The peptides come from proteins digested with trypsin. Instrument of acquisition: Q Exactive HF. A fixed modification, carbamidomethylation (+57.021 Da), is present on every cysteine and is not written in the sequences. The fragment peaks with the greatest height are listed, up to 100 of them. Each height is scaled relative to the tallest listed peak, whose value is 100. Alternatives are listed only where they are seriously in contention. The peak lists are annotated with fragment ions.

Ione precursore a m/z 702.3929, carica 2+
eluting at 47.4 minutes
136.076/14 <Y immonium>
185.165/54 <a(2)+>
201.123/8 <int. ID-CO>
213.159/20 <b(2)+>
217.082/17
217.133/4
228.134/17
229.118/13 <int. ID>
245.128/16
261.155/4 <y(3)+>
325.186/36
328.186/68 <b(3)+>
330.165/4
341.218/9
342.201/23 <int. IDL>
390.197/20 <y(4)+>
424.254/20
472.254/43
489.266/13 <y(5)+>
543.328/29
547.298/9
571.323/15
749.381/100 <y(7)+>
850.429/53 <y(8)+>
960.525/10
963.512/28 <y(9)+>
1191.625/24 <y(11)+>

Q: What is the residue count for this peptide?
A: Its length is 13 residues.

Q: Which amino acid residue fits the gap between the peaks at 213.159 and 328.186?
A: The gap equals 115.027 and corresponds to aspartate (D), which has a residue mass of 115.027.

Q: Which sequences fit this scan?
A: VIDLLTPYVQ[Deamidated]GGK (confidence 99%)

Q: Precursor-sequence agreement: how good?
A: m/z (calc) = 702.3927; error = +0.3 ppm.

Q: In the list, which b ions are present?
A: b2 and b3.